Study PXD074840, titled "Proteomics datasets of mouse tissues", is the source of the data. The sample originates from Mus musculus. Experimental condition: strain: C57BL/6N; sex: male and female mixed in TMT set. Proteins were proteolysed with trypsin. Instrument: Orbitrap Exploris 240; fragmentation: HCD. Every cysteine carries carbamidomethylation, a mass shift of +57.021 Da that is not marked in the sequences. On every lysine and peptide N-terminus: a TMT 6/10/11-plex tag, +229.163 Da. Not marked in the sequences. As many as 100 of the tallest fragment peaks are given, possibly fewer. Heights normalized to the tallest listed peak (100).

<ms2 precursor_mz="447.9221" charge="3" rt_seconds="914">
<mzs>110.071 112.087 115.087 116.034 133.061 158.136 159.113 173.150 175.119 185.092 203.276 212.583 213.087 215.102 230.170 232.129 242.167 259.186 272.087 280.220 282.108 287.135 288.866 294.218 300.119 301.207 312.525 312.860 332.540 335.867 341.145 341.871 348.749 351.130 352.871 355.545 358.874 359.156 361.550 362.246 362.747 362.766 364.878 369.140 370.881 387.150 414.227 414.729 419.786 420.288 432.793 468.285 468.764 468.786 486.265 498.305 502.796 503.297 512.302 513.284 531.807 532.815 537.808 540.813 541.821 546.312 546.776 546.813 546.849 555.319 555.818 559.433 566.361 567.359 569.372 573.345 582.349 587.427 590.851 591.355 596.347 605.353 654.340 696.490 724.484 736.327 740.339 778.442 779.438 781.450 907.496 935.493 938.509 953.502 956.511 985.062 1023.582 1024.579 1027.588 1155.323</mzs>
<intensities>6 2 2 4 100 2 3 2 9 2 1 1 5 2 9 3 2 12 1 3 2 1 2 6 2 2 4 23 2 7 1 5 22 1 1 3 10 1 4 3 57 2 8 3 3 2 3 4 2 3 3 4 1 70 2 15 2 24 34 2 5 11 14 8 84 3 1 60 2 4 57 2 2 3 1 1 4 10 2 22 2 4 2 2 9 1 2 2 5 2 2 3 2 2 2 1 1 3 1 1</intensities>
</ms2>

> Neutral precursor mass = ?
Neutral mass = 3 × (m/z − 1.00728) = 1340.744 Da.

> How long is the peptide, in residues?
8 residues in total.

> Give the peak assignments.
133.061 [y1 +N], 232.129 [y2 +V], 587.427 [b1 +K], 294.218 [b1²⁺], 724.484 [b2 +H], 362.747 [b2²⁺], 468.786 [b4²⁺ +PD], 512.302 [b5²⁺ +S], 555.818 [b6²⁺ +S], 605.353 [b7²⁺ +V], 116.034 [y1-NH3], 215.102 [y2-NH3], 503.297 [b5-H2O²⁺], 546.813 [b6-H2O²⁺], 596.347 [b7-H2O²⁺], 559.433 [a1], 696.490 [a2], 185.092 [internal PD-CO], 213.087 [internal PD], 282.108 [internal PDS-H2O], 300.119 [internal PDS], 387.150 [internal PDSS], 110.071 [imm(H)], 230.170 [cleaved tag]

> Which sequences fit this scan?
KHPDSSVN
Confidence: firm